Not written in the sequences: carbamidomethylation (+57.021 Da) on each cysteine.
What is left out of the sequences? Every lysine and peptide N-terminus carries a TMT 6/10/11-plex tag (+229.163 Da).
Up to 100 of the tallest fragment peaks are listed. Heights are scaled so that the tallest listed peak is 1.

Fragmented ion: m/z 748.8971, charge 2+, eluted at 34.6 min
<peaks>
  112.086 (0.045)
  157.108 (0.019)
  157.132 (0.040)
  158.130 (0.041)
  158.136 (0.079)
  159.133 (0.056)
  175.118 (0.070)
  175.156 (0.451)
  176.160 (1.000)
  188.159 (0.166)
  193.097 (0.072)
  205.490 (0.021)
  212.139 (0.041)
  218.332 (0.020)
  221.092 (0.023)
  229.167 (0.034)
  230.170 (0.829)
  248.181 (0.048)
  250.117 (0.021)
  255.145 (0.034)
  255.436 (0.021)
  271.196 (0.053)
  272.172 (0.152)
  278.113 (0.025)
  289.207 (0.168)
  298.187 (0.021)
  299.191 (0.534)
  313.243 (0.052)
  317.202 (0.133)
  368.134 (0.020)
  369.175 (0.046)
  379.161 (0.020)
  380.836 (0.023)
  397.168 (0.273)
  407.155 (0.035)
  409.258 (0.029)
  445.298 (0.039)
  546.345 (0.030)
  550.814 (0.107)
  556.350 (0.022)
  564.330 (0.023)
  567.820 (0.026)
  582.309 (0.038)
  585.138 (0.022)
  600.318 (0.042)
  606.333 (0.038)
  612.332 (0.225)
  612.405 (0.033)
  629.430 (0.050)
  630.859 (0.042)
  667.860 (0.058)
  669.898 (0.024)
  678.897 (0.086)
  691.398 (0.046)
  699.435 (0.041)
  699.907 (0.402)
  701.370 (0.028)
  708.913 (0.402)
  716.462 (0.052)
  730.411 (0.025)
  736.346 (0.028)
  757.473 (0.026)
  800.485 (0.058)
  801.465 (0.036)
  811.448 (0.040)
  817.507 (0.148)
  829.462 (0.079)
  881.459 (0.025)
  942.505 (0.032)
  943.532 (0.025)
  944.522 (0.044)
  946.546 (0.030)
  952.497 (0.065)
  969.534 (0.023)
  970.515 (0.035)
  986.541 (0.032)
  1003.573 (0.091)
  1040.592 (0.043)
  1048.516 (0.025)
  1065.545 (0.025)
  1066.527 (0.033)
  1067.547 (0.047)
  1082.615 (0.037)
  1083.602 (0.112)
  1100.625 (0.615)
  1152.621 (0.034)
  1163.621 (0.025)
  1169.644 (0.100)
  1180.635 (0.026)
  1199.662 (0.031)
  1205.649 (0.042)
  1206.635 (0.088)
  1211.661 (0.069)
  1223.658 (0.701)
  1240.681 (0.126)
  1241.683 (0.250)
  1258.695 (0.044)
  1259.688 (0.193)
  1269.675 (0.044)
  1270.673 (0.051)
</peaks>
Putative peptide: S[Phospho]PGETSKPR
ID confidence: 99%
Mods: phosphorylation on S1
Calculated mass: 1495.7802 Da
Explained intensity: 34%
Backbone bonds with an ion: 8 of 8
Protein: NSFL1 cofactor p47 (NSFL1C, Q9UNZ2)
Peak annotations:
  112.086 immonium R-NH3
  157.108 y1-H2O
  175.118 y1
  230.170 whole tag
  255.145 y2-NH3
  272.172 y2
  369.175 a1
  397.168 b1
  409.258 y5^2
  546.345 int. TSK
  550.814 y8^2
  564.330 b7-H3PO4^2
  582.309 b4-H3PO4
  612.405 y3-NH3
  629.430 y3
  699.435 y4-NH3
  699.907 p-H3PO4^2
  716.462 y4
  800.485 y5-NH3
  817.507 y5
  829.462 int. PGETSK
  946.546 y6
  986.541 y7-NH3
  1003.573 y7
  1082.615 y8-H2O
  1083.602 y8-NH3
  1100.625 y8

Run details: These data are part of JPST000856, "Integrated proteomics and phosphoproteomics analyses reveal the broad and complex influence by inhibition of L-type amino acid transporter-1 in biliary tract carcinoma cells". Sample from Homo sapiens. Sample details: strain: KKU-100; material: biliary tract cancer cells; extract: IMAC phosphopeptide enrichment. The peptides result from digestion with trypsin. The mass spectrometer used for acquisition was Q Exactive.